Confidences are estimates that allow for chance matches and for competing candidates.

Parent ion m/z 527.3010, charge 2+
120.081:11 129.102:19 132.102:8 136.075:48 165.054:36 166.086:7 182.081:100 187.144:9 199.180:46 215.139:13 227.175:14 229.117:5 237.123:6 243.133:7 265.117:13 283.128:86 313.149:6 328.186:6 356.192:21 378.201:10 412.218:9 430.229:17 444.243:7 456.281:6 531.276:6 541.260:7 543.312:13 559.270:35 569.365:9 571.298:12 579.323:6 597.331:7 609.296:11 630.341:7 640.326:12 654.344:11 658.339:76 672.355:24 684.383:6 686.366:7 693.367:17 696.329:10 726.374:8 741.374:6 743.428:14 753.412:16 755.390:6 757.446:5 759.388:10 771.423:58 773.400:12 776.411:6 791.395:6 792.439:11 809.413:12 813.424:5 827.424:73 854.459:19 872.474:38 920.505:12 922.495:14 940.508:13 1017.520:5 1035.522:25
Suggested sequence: LLTEQIHSL 99%
Theoretical neutral mass: 1052.5866 Da
Precursor error: +0.8 ppm
Cleavages seen: 6 of 8
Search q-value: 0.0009
Protein match: Golgin subfamily B member 1 (GOLGB1, Q14789)
Residues whose order the peaks leave open: Q5-I6, H7-S8
Peak annotations: y7 = 827.424, a2 = 199.180, y3 = 356.192, b8 = 922.495, b2 = 227.175, y8 = 940.508, y7-H2O = 809.413, y6 = 726.374, y1 = 132.102, y5 = 597.331, y5-H2O = 579.323

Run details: Sample conditions: organism: Homo sapiens infected with Mycobacterium bovis BCG; strain: THP-1; material: macrophage-like cells (PMA-differentiated); treatment: infection with BCG-GFP; extract: HLA class I-bound peptides (W6/32 immunoprecipitation); fraction: pooled odd HPLC fractions. No protease step here; the peptides were measured undigested. The peptides were measured on Orbitrap Fusion Lumos.